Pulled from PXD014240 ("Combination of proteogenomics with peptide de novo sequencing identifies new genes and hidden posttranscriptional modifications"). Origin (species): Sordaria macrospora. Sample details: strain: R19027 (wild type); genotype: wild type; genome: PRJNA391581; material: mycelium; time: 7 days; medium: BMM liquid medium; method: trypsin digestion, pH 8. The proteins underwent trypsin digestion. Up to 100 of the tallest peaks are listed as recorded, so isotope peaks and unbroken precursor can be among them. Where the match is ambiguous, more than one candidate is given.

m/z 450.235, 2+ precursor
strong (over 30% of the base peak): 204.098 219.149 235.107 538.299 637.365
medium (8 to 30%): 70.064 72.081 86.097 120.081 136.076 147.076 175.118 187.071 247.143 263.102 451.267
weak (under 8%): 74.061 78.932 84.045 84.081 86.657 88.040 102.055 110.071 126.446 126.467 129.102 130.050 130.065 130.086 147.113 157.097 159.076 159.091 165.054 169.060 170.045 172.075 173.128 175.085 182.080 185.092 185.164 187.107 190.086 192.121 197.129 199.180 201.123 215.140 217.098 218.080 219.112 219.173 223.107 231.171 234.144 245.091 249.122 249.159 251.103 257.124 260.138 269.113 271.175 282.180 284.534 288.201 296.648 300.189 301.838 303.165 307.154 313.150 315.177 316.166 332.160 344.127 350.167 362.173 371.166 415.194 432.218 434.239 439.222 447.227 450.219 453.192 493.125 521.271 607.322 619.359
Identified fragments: [(235.107, "a2"), (538.299, "y4"), (637.365, "y5"), (219.149, "int(FV-CO)"), (72.081, "immonium V"), (120.081, "immonium F"), (263.102, "b2"), (86.097, "immonium L/I"), (247.143, "int(FV)"), (136.076, "immonium Y"), (175.118, "y1"), (251.103, "int(SY)"), (271.175, "y2-NH3"), (288.201, "y2"), (187.107, "int(VS)"), (88.040, "a1"), (245.091, "b2-H2O"), (223.107, "int(SY-CO)"), (619.359, "y5-H2O"), (521.271, "y4-NH3"), (362.173, "b3"), (434.239, "y3-NH3")]
Best hit: DFVSYIR
Estimated probability: 75%
Observed mass: 898.455 Da